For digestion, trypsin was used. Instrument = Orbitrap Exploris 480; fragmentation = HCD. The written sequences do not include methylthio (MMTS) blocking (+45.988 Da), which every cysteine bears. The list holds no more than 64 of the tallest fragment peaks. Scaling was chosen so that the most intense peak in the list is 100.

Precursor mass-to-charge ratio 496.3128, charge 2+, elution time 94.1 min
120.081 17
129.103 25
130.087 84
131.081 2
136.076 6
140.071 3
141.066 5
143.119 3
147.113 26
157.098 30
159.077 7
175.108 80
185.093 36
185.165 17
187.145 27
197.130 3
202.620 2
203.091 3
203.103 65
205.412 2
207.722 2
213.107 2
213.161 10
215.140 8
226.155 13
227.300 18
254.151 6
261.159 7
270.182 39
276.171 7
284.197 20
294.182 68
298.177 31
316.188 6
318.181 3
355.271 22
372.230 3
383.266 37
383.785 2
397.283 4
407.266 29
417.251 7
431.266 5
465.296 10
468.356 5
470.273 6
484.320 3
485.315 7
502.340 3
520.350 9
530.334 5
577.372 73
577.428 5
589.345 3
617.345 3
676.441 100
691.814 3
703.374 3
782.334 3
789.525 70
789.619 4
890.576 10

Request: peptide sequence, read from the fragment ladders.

The precursor at m/z 496.3128 with charge 2+ has a neutral mass of 990.611 Da.

y series read C-terminus first; origin at water plus a proton (19.018):
y1 147.113: +128.095 = K
y2 294.182: +147.069 = F
y3 407.266: +113.084 = L/I
y4 520.350: +113.084 = L/I
y5 577.372: +57.022 = G
y6 676.441: +99.069 = V
y7 789.525: +113.084 = L/I
y8 890.576: +101.051 = T
From the end of the y ladder to the whole peptide (MH+): 101.04 = T

b ions: N-terminus first, starting mass one proton (1.007):
b2 203.103: +202.096 = a gap that fits A + M, or T + T (order open)
b3 316.188: +113.085 = L/I

The matched peptide reads TTIVGLIFK and has a calculated mass of 990.611 Da. Note that the steps do not separate L from I.

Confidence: 99%
Ions assigned: Imm-F 120.08, y1-H2O+ 129.10, y1-NH3+ 130.09, y1+ 147.11, int VG 157.10, a2+ 175.11, b2-H2O+ 185.09, int IV-CO 185.17, int TI-CO 187.15, int TI-H2O 197.13, b2+ 203.10, int IV 213.16, int TI 215.14, int IF 261.16, int IVG 270.18, y2-H2O+ 276.17, int GLI 284.20, y2+ 294.18, b3-H2O+ 298.18, b3+ 316.19, int IVGL 383.27, y3+ 407.27, int GLIF 431.27, y4-H2O+ 502.34, y4+ 520.35, y5+ 577.37, y6+ 676.44, y7+ 789.53, y8+ 890.58